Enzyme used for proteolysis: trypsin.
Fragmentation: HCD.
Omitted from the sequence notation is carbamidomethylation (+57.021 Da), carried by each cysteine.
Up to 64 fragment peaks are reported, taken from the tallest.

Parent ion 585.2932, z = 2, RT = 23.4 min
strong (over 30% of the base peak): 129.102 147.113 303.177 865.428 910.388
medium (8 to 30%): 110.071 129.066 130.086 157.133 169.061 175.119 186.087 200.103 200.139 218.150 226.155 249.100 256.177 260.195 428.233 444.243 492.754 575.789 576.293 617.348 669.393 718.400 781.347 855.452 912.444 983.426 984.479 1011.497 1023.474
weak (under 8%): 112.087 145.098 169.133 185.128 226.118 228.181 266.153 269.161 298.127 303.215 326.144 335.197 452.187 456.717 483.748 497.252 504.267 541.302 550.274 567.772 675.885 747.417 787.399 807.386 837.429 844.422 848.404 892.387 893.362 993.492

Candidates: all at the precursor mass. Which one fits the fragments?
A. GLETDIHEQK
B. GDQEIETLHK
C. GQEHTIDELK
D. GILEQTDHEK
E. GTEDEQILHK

(C)
Totals of matched b and y ions: 2 for A, 2 for B, 13 for C, 3 for D and 3 for E.

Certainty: 99%
Peak assignments: 147.11 y1+, 260.20 y2+, 504.27 y4+, 617.35 y5+, 718.40 y6+, 855.45 y7+, 428.23 y7++, 492.75 y8++, 186.09 b2+, 452.19 b4+, 781.35 b7+, 910.39 b8+, 1023.47 b9+, 129.10 y1-H2O+, 130.09 y1-NH3+, 483.75 y8-H2O++, 169.06 b2-NH3+, 892.39 b8-H2O+, 893.36 b8-NH3+, 576.29 precursor-H2O++, 110.07 immonium H